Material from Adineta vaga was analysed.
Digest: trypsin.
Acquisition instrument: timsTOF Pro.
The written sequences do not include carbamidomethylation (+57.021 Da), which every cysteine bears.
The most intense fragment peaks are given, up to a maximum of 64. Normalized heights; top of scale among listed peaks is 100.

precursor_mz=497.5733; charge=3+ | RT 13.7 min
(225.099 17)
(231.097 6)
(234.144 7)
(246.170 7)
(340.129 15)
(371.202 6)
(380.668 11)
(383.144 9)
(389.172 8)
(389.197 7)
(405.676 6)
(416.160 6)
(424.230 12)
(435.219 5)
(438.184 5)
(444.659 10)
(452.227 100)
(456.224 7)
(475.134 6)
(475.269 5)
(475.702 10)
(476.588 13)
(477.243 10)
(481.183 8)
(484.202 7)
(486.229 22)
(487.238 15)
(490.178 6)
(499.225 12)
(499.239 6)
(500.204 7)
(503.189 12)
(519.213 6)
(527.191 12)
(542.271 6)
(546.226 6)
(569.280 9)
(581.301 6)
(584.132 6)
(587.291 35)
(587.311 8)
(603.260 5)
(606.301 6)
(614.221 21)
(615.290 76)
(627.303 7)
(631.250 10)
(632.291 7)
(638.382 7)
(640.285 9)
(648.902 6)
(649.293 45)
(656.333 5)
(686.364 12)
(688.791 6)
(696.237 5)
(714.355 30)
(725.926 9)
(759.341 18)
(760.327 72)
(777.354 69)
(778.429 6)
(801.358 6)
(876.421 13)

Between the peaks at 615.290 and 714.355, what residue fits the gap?
Difference 99.065, in line with valine (V) (residue mass 99.068).

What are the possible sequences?
HSLNYVQYDHSK
Confidence: confident
Next best: none found

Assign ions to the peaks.
b2	225.099
y2	234.144
y3	371.202
y6-NH3^2+	380.668
y6^2+	389.172
a4	424.230
b4	452.227
y4	486.229
internal YDHS	503.189
a5	587.291
b5	615.290
y5	649.293
a6	686.364
b6	714.355
y6-H2O	759.341
y6-NH3	760.327
y6	777.354
y7	876.421